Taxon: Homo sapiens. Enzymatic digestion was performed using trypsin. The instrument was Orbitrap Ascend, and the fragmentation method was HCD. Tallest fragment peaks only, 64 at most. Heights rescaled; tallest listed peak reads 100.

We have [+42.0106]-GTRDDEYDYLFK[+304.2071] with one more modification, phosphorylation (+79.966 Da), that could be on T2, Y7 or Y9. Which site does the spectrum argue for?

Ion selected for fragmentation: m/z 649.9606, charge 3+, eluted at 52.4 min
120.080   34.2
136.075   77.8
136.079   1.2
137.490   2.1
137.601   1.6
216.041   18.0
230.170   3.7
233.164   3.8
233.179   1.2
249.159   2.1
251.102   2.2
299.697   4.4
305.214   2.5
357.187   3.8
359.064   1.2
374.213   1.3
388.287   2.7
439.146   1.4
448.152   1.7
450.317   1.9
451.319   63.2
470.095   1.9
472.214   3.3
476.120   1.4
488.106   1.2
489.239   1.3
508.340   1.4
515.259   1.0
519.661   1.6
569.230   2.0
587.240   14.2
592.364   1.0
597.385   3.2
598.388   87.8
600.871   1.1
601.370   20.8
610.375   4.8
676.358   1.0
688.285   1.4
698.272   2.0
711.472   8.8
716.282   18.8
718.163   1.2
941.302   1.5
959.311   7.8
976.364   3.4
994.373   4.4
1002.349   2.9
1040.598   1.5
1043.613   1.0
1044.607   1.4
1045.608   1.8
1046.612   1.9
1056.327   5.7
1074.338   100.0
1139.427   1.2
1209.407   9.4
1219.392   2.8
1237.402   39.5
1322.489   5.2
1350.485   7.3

The modification lies on Y7, hence [+42.0106]-GTRDDEY[+79.9663]DYLFK[+304.2071]. b_7 at 959.311 and b_8 at 1074.338 will fit Y7 but will not fit Y9. Putting the modification on Y7 matches b_3 at 357.187, b_5 at 587.240 and b_6 at 716.282; putting it on T2 does not.

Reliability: 99%
Matched peaks: 120.08 [imm F], 136.08 [imm Y], 216.04 [imm Y(ph)], 299.70 [y_2++], 305.21 [intact tag], 357.19 [b_3], 359.06 [int Y[+79.9663]D], 451.32 [y_1], 470.10 [int DEY[+79.9663]-H2O], 472.21 [b_4], 488.11 [int DEY[+79.9663]], 569.23 [b_5-H2O], 587.24 [b_5], 598.39 [y_2], 688.29 [a_6], 698.27 [b_6-H2O], 711.47 [y_3], 716.28 [b_6], 941.30 [b_7-H2O], 959.31 [b_7], 1056.33 [b_8-H2O], 1074.34 [b_8], 1209.41 [a_9], 1219.39 [b_9-H2O], 1237.40 [b_9], 1322.49 [a_10], 1350.49 [b_10]